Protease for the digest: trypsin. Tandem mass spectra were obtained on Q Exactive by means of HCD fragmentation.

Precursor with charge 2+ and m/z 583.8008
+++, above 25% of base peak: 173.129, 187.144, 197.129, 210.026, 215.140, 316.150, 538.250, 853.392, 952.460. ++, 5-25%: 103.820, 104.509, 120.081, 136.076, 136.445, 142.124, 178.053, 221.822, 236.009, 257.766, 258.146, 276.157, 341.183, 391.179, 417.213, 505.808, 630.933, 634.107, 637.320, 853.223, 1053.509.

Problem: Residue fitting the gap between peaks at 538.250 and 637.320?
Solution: A difference of 99.070 is observed; it matches valine (V), residue mass 99.068.

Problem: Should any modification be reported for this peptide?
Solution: No.

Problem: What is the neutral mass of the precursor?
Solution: With 1.00728 as the proton mass, (m/z − 1.00728) × 2 = 1165.587 Da.

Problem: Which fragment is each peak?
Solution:
mz,ion
853.392,y7
952.460,y8
187.144,a2
197.129,b2-18
538.250,y4
215.140,b2
316.150,internal VSE
276.157,y2
391.179,y3
1053.509,y9
637.320,y5
120.081,imm. F
258.146,y2-18

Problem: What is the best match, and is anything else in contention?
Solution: LTVSEVFDEK (very high, 99%)

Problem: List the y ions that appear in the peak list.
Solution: y2, y3, y4, y5, y7, y8 and y9.

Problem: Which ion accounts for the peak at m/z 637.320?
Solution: m/z 637.320 is labelled y5, which refers to the last 5 residues (VFDEK), charge 1+.